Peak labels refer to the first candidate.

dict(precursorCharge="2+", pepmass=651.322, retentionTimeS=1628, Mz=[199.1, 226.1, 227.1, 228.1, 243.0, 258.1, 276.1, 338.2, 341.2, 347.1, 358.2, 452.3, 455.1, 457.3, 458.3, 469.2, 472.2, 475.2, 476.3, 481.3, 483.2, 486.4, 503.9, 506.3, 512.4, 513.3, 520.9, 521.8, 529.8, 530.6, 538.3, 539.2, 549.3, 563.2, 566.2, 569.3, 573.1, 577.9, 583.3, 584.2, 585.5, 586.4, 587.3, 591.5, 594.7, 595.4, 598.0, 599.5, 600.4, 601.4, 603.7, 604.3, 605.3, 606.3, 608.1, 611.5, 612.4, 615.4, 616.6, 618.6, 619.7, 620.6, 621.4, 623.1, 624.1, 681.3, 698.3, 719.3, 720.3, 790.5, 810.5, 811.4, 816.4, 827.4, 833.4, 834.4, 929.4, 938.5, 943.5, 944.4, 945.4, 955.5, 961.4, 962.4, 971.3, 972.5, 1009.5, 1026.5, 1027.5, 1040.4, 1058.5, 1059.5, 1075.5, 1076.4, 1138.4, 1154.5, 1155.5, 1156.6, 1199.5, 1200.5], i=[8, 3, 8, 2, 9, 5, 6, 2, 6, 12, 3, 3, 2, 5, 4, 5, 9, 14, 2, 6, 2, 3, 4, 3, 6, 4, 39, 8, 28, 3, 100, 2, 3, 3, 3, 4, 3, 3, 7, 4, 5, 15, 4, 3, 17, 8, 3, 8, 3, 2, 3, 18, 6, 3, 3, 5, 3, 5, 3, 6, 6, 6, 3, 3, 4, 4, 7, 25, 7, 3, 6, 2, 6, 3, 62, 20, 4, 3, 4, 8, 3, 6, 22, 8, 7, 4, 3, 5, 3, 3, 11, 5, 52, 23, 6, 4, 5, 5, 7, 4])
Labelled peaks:
- 538.3: y9++
- 833.4: y7
- 1075.5: y9
- 719.3: y6
- 1076.4: y9 isotope
- 961.4: y8
- 834.4: y7 isotope
- 604.3: y5
- 594.7: y10++
- 475.2: y4
- 347.1: y3
- 1058.5: y9-NH3
- 472.2: y8-H2O++
- 944.4: y8-NH3
- 962.4: y8 isotope
- 199.1: a2
- 720.3: y6 isotope
- 698.3: b6
- 583.3: b5
- 955.5: b8
- 276.1: y2
- 605.3: y5 isotope
- 341.2: b3
- 1155.5: b10
- 469.2: b4
- 258.1: y2-H2O
- 1026.5: b9
- 457.3: y4-H2O
- 1156.6: b10 isotope
- 1059.5: y9-NH3 isotope
- 943.5: y8-H2O
- 681.3: b6-NH3
- 1009.5: b9-NH3
- 827.4: b7
- 945.4: y8-NH3 isotope
- 938.5: b8-NH3
- 452.3: b4-NH3
- 1027.5: b9 isotope
- 476.3: y4 isotope
Match: LLNQNDEQAEK, very high, 99%
Mods: none
Elemental formula: C53H88N16O22
Backbone bonds with an ion: 10 of 10
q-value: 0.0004
Taxon: Mesomycoplasma hyopneumoniae
Precursor neutral mass: 1300.629 Da
Peptide ends: one end was not made by the enzyme
Stretches of unproven order: none

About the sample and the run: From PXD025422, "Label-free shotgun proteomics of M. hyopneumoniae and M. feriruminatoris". The study's record names Mesomycoplasma hyopneumoniae 232 and Mycoplasma feriruminatoris. The protein sample was treated with trypsin for digestion. The spectra come from LTQ Orbitrap Velos, and fragmentation was by CID. Fragment tolerance: 0.5 m/z.